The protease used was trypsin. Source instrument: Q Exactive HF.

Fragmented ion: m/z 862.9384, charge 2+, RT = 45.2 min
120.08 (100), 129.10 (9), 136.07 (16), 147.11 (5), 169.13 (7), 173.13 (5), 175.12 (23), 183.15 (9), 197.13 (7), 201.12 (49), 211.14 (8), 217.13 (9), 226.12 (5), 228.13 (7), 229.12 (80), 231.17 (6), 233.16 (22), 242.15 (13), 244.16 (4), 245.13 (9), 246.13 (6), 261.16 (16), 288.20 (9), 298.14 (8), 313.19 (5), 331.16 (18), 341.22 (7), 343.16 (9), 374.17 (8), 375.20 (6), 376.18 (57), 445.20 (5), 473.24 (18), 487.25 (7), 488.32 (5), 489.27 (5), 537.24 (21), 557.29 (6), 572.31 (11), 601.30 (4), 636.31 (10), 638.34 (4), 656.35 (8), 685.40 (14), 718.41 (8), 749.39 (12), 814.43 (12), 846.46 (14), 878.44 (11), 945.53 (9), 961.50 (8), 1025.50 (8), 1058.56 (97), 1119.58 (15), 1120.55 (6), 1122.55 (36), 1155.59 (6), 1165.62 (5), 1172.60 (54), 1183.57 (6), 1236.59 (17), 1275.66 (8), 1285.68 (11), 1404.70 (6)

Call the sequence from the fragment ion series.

For precursor m/z 862.9384 and charge 2+: neutral mass 1723.862 Da.

y series | from C-terminus | start H2O + H+ (19.018):
y1 175.12: +156.10 = R
y? 537.24: +362.12 = a gap of unknown composition
y? 636.31: +99.07 = V
y? 749.39: +113.08 = L/I
y? 878.44: +129.05 = E
y? 1025.50: +147.06 = F
y? 1122.55: +97.05 = P
y? 1236.59: +114.04 = N
Difference between MH+ and the last y ion: 488.28 = a gap of unknown composition

In the b series, reading runs from the N-terminus and begins at a proton (1.007):
b2 229.12: +228.11 = a gap that may be D + L/I, or E + V, or M + P (this step gives no order)
b3 376.18: +147.06 = F
b4 489.27: +113.09 = L/I
b? 1275.66: +786.39 = a gap of unknown composition
Remaining mass between the last b ion and MH+ - H2O: 431.20 = a gap of unknown composition

Given the precursor mass, the b ion at 1275.66 and the y ion at 537.24 break bonds that are 87.02 apart: S
Given the precursor mass, the b ion at 1275.66 and the y ion at 175.12 break bonds that are 275.10 apart: a gap that may be M(+15.99) + Q (this step gives no order)

So far the sequence reads [228.11 Da]FLNPFELVS[275.10 Da]R, with masses in place of the unread parts. I and L are not distinguished.

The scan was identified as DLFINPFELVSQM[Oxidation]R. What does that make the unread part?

DL accounts for the 228.11 gap (calc. 228.111).
QM[Oxidation] accounts for the 275.10 gap (calc. 275.094).
Whole peptide: calculated 1723.860 Da, measured 1723.862.

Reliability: 99%
Annotated peaks: 120.08 = imm. F, 175.12 = y1, 201.12 = a2, 217.13 = int PF-CO, 228.13 = int IN, 229.12 = b2, 233.16 = int LF-CO, 245.13 = int PF, 261.16 = int LF, 374.17 = int PFE, 376.18 = b3, 473.24 = y4-CH4SO, 487.25 = int PFEL, 489.27 = b4, 537.24 = y4, 572.31 = y5-CH4SO, 636.31 = y5, 685.40 = y6-CH4SO, 749.39 = y6, 814.43 = y7-CH4SO, 878.44 = y7, 961.50 = y8-CH4SO, 1025.50 = y8, 1058.56 = y9-CH4SO, 1122.55 = y9, 1172.60 = y10-CH4SO, 1236.59 = y10, 1275.66 = b11, 1285.68 = y11-CH4SO